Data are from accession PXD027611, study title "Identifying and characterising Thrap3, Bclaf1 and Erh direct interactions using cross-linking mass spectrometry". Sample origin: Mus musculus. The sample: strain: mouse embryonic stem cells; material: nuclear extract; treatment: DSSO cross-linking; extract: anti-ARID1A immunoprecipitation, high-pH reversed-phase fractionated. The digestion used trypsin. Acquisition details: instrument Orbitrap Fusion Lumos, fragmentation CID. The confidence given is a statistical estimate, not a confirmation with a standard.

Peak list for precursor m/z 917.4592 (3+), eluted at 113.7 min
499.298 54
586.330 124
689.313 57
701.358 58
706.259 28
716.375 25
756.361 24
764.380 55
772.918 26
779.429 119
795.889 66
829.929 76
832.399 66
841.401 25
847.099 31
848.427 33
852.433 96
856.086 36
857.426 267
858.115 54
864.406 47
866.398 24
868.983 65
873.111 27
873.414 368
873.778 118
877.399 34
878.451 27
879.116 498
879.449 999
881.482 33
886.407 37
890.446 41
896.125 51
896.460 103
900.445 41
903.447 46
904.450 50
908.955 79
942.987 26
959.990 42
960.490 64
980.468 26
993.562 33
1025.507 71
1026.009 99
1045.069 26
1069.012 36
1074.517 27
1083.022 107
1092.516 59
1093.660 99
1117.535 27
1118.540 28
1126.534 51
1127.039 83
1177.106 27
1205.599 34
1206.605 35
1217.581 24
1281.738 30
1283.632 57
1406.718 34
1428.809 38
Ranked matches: {"DPGEVRPDITHQSLLM[Oxidation]LMDSPLNR": 0.90}
Modified residues: oxidation on M16 | Elemental formula: C116H192N34O39S2 | Matched intensity: 55% | Bond coverage: 10 of 23 | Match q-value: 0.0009 | Source protein: Ribosomal RNA small subunit methyltransferase NEP1 (Emg1, O35130) | Position in protein: 79-102 | Species: Mus musculus
Labelled peaks:
499.298 54 y(4)
586.330 124 y(5)
689.313 57 unassigned
701.358 58 y(6)
706.259 28 unassigned
716.375 25 unassigned
756.361 24 unassigned
764.380 55 b(14)-18(2+)
772.918 26 unassigned
779.429 119 unassigned
795.889 66 unassigned
829.929 76 b(15)(2+)
832.399 66 y(7)
841.401 25 unassigned
847.099 31 unassigned
848.427 33 unassigned
852.433 96 unassigned
856.086 36 unassigned
857.426 267 unassigned
858.115 54 unassigned
864.406 47 unassigned
866.398 24 b(8)
868.983 65 unassigned
873.111 27 unassigned
873.414 368 unassigned
873.778 118 unassigned
877.399 34 unassigned
878.451 27 unassigned
879.116 498 y(23)(3+)
879.449 999 y(23)(3+) isotope
881.482 33 unassigned
886.407 37 unassigned
890.446 41 unassigned
896.125 51 p-64(3+)
896.460 103 p-64(3+) isotope
900.445 41 unassigned
903.447 46 b(16)(2+)
904.450 50 unassigned
908.955 79 unassigned
942.987 26 y(16)(2+)
959.990 42 b(17)(2+)
960.490 64 b(17)(2+) isotope
980.468 26 unassigned
993.562 33 unassigned
1025.507 71 b(18)(2+)
1026.009 99 b(18)(2+) isotope
1045.069 26 unassigned
1069.012 36 unassigned
1074.517 27 unassigned
1083.022 107 b(19)(2+)
1092.516 59 y(9)
1093.660 99 unassigned
1117.535 27 b(20)-18(2+)
1118.540 28 unassigned
1126.534 51 b(20)(2+)
1127.039 83 b(20)(2+) isotope
1177.106 27 unassigned
1205.599 34 y(10)
1206.605 35 y(10) isotope
1217.581 24 b(11)
1281.738 30 unassigned
1283.632 57 unassigned
1406.718 34 unassigned
1428.809 38 unassigned